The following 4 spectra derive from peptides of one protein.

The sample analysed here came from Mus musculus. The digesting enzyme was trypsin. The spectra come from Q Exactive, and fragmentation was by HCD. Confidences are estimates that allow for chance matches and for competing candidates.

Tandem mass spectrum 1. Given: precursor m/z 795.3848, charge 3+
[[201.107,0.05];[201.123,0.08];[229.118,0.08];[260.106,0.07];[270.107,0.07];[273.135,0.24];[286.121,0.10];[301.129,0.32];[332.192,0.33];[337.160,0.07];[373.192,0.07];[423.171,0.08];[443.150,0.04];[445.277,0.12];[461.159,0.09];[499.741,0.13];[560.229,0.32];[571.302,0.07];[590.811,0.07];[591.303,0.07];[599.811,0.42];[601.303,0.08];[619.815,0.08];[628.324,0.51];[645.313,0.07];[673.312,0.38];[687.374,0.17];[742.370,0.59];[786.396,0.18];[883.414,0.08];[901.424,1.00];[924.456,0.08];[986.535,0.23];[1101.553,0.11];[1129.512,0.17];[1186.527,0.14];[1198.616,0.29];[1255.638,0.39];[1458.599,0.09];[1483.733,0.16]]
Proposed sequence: HYC(+57.02)VILDPMGPDGK(+114.04)NQLGQK
How sure: very high, 99%
Annotated peaks:
int. LD-CO: 201.123
int. LD: 229.118
int. C(+57.02)V: 260.106
int. GPD: 270.107
a2: 273.135
int. PMG: 286.121
b2: 301.129
y3: 332.192
b5++: 337.160
int. C(+57.02)VI: 373.192
int. YC(+57.02)V: 423.171
b3-H2O: 443.150
y4: 445.277
b3: 461.159
b8++: 499.741
b4: 560.229
y10-H2O++: 590.811
y10-NH3++: 591.303
y10++: 599.811
y11-NH3++: 619.815
y11++: 628.324
a5: 645.313
b5: 673.312
y6: 687.374
y13++: 742.370
b6: 786.396
b7-H2O: 883.414
b7: 901.424
y8: 986.535
y9: 1101.553
b9: 1129.512
b10: 1186.527
y10: 1198.616
y11: 1255.638
y13: 1483.733

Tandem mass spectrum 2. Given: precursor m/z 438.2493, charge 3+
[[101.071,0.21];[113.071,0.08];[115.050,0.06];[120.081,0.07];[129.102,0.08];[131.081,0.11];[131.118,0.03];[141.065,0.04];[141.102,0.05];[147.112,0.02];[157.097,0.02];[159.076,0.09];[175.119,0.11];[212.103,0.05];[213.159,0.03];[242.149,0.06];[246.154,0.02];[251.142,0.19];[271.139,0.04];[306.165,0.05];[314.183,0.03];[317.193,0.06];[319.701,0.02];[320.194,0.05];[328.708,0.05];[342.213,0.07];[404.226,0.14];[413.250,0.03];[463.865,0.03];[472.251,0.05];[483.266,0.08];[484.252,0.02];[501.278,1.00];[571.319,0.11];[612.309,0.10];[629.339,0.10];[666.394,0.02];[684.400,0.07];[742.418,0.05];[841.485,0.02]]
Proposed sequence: GTAK(+114.04)VLQPSAAR
How sure: very high, 99%
Annotated peaks:
Q immonium: 101.071
a2: 131.081
b2-H2O: 141.065
b2: 159.076
y1: 175.119
b3-H2O: 212.103
int. VL: 213.159
int. LQ: 242.149
y2: 246.154
y5++: 251.142
y6-H2O++: 306.165
int. AK(+114.04): 314.183
y3: 317.193
int. K(+114.04)V: 342.213
y4: 404.226
int. AK(+114.04)V: 413.250
b4: 472.251
y5-H2O: 483.266
y5-NH3: 484.252
y5: 501.278
b5: 571.319
y6-NH3: 612.309
y6: 629.339
b6-H2O: 666.394
b6: 684.400
y7: 742.418
y8: 841.485

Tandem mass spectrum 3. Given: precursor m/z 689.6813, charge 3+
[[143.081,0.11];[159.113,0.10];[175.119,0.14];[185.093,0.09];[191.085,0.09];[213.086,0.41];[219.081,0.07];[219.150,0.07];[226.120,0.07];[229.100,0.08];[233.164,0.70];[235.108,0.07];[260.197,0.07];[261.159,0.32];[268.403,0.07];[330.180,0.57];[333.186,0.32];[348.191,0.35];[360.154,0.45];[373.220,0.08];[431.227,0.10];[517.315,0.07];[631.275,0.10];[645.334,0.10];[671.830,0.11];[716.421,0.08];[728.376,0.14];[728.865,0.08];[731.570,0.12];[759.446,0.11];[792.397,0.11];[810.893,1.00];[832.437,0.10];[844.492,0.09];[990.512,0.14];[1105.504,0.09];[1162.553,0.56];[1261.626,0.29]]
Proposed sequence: LFSVPDFVGDAC(+57.02)K(+114.04)AIASR
How sure: very high, 99%
Annotated peaks:
y1: 175.119
int. PD-CO: 185.093
int. PD: 213.086
a2: 233.164
int. FS: 235.108
b2: 261.159
b3-H2O: 330.180
y3: 333.186
b3: 348.191
int. PDF: 360.154
int. FSVP: 431.227
int. PDFVGD: 631.275
y6: 759.446
y14++: 810.893
y8: 990.512
y10: 1162.553
y11: 1261.626

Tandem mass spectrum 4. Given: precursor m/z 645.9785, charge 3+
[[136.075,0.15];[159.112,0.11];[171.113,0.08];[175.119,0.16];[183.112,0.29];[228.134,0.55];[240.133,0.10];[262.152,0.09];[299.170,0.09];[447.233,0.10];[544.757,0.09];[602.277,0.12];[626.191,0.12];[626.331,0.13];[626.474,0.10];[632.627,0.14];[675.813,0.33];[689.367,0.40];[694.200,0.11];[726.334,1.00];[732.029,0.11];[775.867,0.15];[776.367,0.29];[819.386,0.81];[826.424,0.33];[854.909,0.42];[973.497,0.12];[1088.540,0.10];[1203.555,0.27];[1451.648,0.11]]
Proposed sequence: GAVASVTFDDFHK(+114.04)NSAR
How sure: very high, 99%
Annotated peaks:
int. AV: 171.113
y1: 175.119
b3: 228.134
b4: 299.170
y4: 447.233
y8++: 544.757
y9++: 602.277
y10++: 675.813
y5: 689.367
y11++: 726.334
y12++: 775.867
y13++: 819.386
y6: 826.424
y14++: 854.909
y7: 973.497
y9: 1203.555
y11: 1451.648

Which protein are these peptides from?
Major vault protein (Mvp, Q9EQK5).

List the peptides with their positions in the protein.
HYCVILDPMGPDGKNQLGQK (280-299), GTAKVLQPSAAR (441-452), LFSVPDFVGDACKAIASR (561-578), GAVASVTFDDFHKNSAR (581-597).

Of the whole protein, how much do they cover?
67 of 861 amino acid residues (8%).